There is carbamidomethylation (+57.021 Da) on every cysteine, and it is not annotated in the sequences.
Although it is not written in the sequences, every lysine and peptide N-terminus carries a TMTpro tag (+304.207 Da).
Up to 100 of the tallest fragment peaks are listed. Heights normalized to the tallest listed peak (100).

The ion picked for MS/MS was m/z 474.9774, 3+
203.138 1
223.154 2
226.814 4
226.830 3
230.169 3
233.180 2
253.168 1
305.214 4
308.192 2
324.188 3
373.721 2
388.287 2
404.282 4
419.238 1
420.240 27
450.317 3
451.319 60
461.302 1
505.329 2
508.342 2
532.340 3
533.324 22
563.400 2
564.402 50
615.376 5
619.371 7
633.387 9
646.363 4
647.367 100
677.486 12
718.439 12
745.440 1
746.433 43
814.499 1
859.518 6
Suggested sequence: DINVLIK
Estimated probability: 95%
Chemical formula: C53[13C]14H117N11[15N]4O17; Error: +0.1 ppm; Protein: Methyl accepting chemotaxis protein (Bd1872, Q6MLY1); Organism: Bdellovibrio bacteriovorus
Ion assignments:
mz,ion
451.319,y1 +K
564.402,y2 +I
677.486,y3 +L
420.240,b1 +D
533.324,b2 +I
647.367,b3 +N
746.433,b4 +V
859.518,b5 +L
505.329,a2
619.371,a3
718.439,a4
305.214,tag ion

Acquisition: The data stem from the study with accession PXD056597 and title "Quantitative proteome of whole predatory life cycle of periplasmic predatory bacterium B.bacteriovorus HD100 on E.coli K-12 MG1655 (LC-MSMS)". The origin of the sample is Bdellovibrio bacteriovorus HD100. Sample details: strain: HD100 and K-12 MG1655; material: cell pellet; genotype: wild type; medium: Ca/HEPES buffer. The proteins had been digested by trypsin. Instrument used: Orbitrap Fusion Lumos.